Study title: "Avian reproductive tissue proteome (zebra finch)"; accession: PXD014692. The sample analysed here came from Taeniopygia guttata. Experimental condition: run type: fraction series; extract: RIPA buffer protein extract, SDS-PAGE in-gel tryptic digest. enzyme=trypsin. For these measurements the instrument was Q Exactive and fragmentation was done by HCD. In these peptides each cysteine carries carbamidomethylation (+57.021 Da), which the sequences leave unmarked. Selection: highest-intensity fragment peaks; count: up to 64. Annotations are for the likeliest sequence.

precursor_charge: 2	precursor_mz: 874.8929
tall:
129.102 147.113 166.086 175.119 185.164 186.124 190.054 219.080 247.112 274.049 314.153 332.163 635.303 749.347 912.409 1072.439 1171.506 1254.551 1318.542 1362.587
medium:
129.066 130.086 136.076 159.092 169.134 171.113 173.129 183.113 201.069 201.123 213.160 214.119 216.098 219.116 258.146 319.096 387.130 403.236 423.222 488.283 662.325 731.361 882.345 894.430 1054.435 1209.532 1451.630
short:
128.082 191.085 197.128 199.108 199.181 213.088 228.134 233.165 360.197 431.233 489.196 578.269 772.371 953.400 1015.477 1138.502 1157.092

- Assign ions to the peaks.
  147.113 [y1 +K] | 423.222 [y3 +FE] | 635.303 [y5 +PD] | 749.347 [y6 +N] | 912.409 [y7 +Y] | 1072.439 [y8 +C] | 1171.506 [y9 +V] | 1318.542 [y10 +M[+15.9949]] | 219.080 [b2 +MS] | 332.163 [b3 +L] | 431.233 [b4 +V] | 578.269 [b5 +M[+15.9949]] | 129.102 [y1-18] | 130.086 [y1-17] | 258.146 [y2-18] | 1054.435 [y8-18] | 1254.551 [y10-64] | 201.069 [b2-18] | 314.153 [b3-18] | 191.085 [a2] | 403.236 [a4] | 173.129 [internal SL-28] | 183.113 [internal SL-18] | 185.164 [internal LV-28] | 201.123 [internal SL] | 213.088 [internal PD] | 213.160 [internal LV] | 219.116 [internal VM[+15.9949]-28] | 247.112 [internal VM[+15.9949]] | 360.197 [internal LVM[+15.9949]] | 489.196 [internal PDFE] | 136.076 [imm Y]

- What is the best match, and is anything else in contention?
  MSLVM[+15.9949]VCYNPDFEK
Posterior probability: 0.99